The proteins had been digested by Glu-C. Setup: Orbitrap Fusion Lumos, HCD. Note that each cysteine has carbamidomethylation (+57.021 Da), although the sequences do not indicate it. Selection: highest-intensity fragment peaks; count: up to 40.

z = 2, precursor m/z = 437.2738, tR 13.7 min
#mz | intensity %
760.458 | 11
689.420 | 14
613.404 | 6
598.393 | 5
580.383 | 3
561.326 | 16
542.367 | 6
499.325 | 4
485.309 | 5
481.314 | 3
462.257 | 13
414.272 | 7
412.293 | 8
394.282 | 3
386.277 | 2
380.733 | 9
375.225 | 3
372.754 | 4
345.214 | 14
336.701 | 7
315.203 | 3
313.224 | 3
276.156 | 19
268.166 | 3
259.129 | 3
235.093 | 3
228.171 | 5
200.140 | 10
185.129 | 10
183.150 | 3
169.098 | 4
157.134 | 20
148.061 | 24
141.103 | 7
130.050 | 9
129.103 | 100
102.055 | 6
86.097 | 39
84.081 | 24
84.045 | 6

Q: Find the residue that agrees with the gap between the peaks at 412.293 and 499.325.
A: The separation is 87.032, consistent with serine (S) at residue mass 87.032.

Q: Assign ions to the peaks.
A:
* 148.061 = y1
* 276.156 = y2
* 375.225 = y3
* 462.257 = y4
* 561.326 = y5
* 689.420 = y6
* 345.214 = y6^2+
* 760.458 = y7
* 380.733 = y7^2+
* 185.129 = b2
* 313.224 = b3
* 412.293 = b4
* 499.325 = b5
* 598.393 = b6
* 130.050 = y1-18
* 259.129 = y2-17
* 336.701 = y6-17^2+
* 394.282 = b4-18
* 481.314 = b5-18
* 580.383 = b6-18
* 157.134 = a2
* 200.140 = AK internal
* 228.171 = KV internal
* 315.203 = KVS internal
* 414.272 = KVSV internal
* 84.045 = imm E-18
* 84.081 = imm K-17
* 86.097 = imm L/I
* 102.055 = imm E

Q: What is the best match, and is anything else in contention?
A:
* LAKVSVKE [firm, 99%]

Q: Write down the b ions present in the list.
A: b2, b3, b4, b5 and b6.

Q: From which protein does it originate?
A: Something about silencing protein 10 (UTP3, Q9NQZ2), residues 207 to 214.

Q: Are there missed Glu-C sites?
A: There are none.

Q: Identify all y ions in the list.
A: y1, y2, y3, y4, y5, y6 and y7.